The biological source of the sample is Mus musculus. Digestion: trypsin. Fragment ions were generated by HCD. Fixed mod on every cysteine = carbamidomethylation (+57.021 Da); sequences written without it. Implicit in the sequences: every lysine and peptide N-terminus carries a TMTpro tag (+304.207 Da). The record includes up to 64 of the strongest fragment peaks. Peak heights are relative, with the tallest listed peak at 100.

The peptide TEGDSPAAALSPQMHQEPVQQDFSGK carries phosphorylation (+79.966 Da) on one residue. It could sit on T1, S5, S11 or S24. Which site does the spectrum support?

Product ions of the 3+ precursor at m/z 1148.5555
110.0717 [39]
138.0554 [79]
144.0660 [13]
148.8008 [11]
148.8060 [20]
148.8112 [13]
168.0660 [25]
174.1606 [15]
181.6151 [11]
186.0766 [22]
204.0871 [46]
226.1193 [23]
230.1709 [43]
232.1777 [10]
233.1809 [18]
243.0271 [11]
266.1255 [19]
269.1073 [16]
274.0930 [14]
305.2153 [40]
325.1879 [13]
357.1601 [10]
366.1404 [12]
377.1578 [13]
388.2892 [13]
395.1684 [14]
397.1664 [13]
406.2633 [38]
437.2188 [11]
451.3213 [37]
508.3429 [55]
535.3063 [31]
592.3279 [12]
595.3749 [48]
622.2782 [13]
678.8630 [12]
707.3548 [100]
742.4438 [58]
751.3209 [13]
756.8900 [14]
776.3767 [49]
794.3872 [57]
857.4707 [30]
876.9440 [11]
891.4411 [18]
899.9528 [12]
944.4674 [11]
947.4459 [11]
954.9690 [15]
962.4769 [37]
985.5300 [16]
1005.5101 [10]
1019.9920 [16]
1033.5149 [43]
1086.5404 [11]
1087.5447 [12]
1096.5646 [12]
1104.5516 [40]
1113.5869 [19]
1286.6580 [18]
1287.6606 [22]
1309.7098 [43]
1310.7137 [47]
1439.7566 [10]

TEGDSPAAALS[Phospho]PQMHQEPVQQDFSGK, with S11 as the site. Evidence: b5 at 794.3872, b8 at 1033.5149 and b9 at 1104.5516. Fits S11. Does not fit S5. Modification at S11 explains b4 at 707.3548, b5 at 794.3872 and b8 at 1033.5149; modification at T1 does not. y3 at 595.3749, y4 at 742.4438 and y9 at 1309.7098 can be explained by S11 but not by S24.

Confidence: 0.99
Assignments:
  707.3548 b4
  742.4438 y4
  794.3872 b5
  508.3429 y2
  776.3767 b5-18
  595.3749 y3
  1310.7137 y9 13C
  1309.7098 y9
  1033.5149 b8
  305.2153 cleaved tag
  1104.5516 b9
  110.0717 immonium H
  406.2633 b1
  451.3213 y1
  962.4769 b7
  535.3063 b2
  857.4707 y5
  226.1193 internal-PQ
  1287.6606 b11-98 13C
  266.1255 internal-HQ
  1113.5869 y7
  891.4411 b6
  1286.6580 b11-98
  985.5300 y6
  269.1073 internal-MH
  395.1684 internal-HQE
  397.1664 internal-QMH
  377.1578 internal-HQE-18
  622.2782 internal-PQMHQ
  751.3209 internal-PQMHQE
  325.1879 internal-PVQ
  1087.5447 b9-18 13C
  592.3279 b3
  1096.5646 y7-17
  944.4674 b7-18
  1086.5404 b9-18
  357.1601 internal-PQM